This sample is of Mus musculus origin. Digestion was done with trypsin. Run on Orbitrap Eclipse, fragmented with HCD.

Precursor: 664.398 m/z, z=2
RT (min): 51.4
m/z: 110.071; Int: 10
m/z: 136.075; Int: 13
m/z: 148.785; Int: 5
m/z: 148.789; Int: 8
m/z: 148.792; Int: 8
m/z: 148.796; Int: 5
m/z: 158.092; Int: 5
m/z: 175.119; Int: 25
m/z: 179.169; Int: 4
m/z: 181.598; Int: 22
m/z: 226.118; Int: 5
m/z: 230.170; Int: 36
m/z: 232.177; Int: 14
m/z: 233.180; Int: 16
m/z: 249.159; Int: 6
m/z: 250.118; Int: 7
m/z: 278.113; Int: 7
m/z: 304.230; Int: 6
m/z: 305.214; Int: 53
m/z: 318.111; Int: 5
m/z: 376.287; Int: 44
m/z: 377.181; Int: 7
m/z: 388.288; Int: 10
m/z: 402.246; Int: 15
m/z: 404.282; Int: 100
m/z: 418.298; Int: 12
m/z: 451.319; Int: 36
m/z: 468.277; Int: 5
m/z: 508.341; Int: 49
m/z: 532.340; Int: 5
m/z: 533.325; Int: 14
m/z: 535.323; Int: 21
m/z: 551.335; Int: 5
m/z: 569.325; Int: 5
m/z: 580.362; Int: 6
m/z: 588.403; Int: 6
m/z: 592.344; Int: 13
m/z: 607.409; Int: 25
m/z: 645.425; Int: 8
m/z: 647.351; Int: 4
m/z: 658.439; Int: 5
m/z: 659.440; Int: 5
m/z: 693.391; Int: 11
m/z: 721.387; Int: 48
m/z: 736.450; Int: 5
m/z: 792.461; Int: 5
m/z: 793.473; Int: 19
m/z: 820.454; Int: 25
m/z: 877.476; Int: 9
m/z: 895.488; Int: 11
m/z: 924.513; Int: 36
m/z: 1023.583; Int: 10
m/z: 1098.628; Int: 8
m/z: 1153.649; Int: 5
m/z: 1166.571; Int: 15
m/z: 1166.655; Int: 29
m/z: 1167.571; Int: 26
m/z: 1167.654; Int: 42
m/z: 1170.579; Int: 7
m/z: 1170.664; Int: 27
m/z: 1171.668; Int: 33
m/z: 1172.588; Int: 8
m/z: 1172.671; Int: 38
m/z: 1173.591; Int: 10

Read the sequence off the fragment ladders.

With a charge of 2+, the precursor at m/z 664.398 amounts to 1326.781 Da as a neutral molecule.

Series: y; read from: C-terminus; start: water plus a proton (19.018):
y1 451.319: +432.301 = K(+304.21)
y2 508.341: +57.022 = G
y3 607.409: +99.068 = V
y4 736.450: +129.041 = E
y5 793.473: +57.023 = G
y6 924.513: +131.040 = M
From the last y ion up to MH+: 403.28 = V with the terminal +304.21

b ladder (N-terminus first), start = proton (1.007):
b1 404.282: +403.275 = V with the terminal +304.21
b2 535.323: +131.041 = M
b3 592.344: +57.021 = G
b4 721.387: +129.043 = E
b5 820.454: +99.067 = V
b6 877.476: +57.022 = G
The gap from the last b ion to the whole peptide (MH+, less water) is 432.30, which corresponds to K(+304.21)

Matched to [+304.2071]-VMGEVGK[+304.2071], 1326.783 Da calc.

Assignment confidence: 0.99
Ions assigned:
404.28 → b1
305.21 → whole tag
508.34 → y2
721.39 → b4
376.29 → a1
451.32 → y1
924.51 → y6
820.45 → b5
607.41 → y3
535.32 → b2
793.47 → y5
592.34 → b3
693.39 → a4
877.48 → b6
736.45 → y4
792.46 → a5
318.11 → internal MGE